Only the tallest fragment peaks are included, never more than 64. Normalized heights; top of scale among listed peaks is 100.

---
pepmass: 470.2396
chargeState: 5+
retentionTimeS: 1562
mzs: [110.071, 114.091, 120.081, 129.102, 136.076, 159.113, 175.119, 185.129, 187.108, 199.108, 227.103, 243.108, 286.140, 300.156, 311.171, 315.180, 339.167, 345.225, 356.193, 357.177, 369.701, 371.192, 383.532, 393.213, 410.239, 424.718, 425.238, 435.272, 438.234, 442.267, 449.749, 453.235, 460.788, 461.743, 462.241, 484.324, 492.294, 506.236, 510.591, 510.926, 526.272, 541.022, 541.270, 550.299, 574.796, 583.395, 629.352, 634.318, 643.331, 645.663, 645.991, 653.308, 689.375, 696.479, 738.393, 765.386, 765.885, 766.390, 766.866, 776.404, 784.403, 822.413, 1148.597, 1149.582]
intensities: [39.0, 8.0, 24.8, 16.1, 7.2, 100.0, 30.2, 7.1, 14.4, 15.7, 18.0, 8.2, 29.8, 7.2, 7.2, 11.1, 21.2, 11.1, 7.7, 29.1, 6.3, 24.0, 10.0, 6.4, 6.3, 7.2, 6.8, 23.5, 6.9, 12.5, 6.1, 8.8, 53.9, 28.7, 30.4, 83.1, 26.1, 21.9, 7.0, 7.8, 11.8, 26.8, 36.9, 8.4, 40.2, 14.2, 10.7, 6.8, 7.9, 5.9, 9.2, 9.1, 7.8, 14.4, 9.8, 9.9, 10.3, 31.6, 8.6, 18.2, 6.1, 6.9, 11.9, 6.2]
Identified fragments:
175.119 → y1 +R
345.225 → y3 +VA
492.294 → y4 +F
629.352 → y5 +H
315.180 → y5^2
526.272 → y9^2
1148.597 → y10 +P
574.796 → y10^2
383.532 → y10^3
643.331 → y11^2 +H
765.386 → y13^2 +PF
510.591 → y13^3
822.413 → y14^2 +N
645.663 → y16^3 +YK
187.108 → b2 +SV
634.318 → y11-H2O^2
159.113 → a2
286.140 → int(PST)
110.071 → immonium H
120.081 → immonium F
136.076 → immonium Y
510.926 → y13^3 13C
645.991 → y16^3 13C
765.885 → y13^2 13C
Best candidate: SVPEYKNPFHPSTYAHFVAR (very high)
PTMs: none; Formula: C110H155N29O29; Theoretical neutral mass: 2346.1546 Da; Intensity explained: 40%; Protein's organism: Akkermansia muciniphila; Precursor neutral mass: 2346.162 Da; Residues the ladder does not order: S1-V2, P3-E4, Y5-K6, P8-F9, S12-A15, V18-A19
Likely interfering peptide: QNLVPLVR [z=2] - b2 243.108, b3 356.193, y4 484.324, y5 583.395, y6 696.479

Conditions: organism=Akkermansia muciniphila ATCC BAA-835. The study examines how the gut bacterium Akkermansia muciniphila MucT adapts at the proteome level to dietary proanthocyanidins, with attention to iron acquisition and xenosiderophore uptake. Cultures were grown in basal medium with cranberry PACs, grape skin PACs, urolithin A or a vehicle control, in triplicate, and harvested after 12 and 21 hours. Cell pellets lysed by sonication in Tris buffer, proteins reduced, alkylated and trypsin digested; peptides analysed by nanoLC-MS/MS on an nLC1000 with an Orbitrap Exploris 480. Conditions of this sample: strain: MucT (ATCC BAA-835); material: cells; medium: basal medium; treatment: vehicle control; time: 12 h. The digest was prepared with trypsin. Fragment spectra were generated by HCD and measured on Orbitrap Exploris 480.